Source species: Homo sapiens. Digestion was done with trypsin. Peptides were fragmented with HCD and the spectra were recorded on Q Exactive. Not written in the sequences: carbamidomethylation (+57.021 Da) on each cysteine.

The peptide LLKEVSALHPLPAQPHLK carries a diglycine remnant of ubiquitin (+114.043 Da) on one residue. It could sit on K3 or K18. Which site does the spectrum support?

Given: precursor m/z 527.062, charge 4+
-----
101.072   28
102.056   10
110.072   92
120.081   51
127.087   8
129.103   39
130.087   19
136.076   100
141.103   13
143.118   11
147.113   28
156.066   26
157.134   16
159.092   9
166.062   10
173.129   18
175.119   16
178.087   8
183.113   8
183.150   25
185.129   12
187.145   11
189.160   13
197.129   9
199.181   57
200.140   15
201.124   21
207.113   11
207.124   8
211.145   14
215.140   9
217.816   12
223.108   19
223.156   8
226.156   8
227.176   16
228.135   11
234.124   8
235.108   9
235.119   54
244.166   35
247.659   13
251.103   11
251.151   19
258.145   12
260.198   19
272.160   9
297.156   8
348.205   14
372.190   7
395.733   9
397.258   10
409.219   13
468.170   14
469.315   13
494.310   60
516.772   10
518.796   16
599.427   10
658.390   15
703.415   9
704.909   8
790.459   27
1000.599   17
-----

The fragment evidence, y1 at 147.113, y4 at 494.310 and y7 at 790.459, agrees with K3 but not with K18. The location is K3: LLK[GG]EVSALHPLPAQPHLK.

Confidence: confident
Annotated peaks:
101.072  immonium Q
102.056  immonium E
110.072  immonium H
129.103  y1-H2O
130.087  y1-NH3
147.113  y1
199.181  a2
226.156  b3-H2O 2+
227.176  b2
247.659  y4 2+
258.145  int. VSA
260.198  y2
272.160  int. SAL
297.156  int. PAQ
348.205  int. LHP
395.733  y7 2+
397.258  y3
409.219  int. SALH
469.315  b3
494.310  y4
658.390  b11 2+
704.909  y13 2+
790.459  y7
1000.599  y9